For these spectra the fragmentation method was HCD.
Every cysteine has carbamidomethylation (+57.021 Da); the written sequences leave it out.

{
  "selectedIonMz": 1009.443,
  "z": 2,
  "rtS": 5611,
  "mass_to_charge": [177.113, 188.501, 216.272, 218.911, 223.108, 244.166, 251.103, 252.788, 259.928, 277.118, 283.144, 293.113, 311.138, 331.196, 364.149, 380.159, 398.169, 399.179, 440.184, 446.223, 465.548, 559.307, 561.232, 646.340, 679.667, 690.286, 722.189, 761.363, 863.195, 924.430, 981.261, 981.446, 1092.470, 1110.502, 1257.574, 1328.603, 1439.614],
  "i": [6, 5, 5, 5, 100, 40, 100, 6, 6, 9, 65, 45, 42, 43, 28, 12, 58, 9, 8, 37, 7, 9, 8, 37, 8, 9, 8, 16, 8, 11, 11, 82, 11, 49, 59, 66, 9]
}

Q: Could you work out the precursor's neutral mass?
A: 2016.871 Da, which is the difference m/z − 1.00728 multiplied by 2.

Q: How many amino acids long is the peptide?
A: It contains 17 residues.

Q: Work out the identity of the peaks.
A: {"223.11": "a2", "244.17": "y2", "251.10": "b2", "277.12": "int(FE)", "283.14": "int(YF-28)", "293.11": "int(YE)", "311.14": "int(YF)", "331.20": "y3", "364.15": "int(YEA)", "380.16": "b3-18", "398.17": "b3", "440.18": "int(FYE)", "446.22": "y4", "559.31": "y5", "561.23": "b4", "646.34": "y6", "690.29": "b5", "761.36": "y7", "924.43": "y8", "981.45": "y9", "1092.47": "y10-18", "1110.50": "y10", "1257.57": "y11", "1328.60": "y12", "1439.61": "y13-18"}

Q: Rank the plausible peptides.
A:
- SYFYEAFEGYDSIDSPK	99%

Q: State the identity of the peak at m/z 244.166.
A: mz=244.166; ion=y2; description=the last 2 residues (PK), charge 1+

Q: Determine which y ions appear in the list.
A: y2, y3, y4, y5, y6, y7, y8, y9, y10, y11 and y12.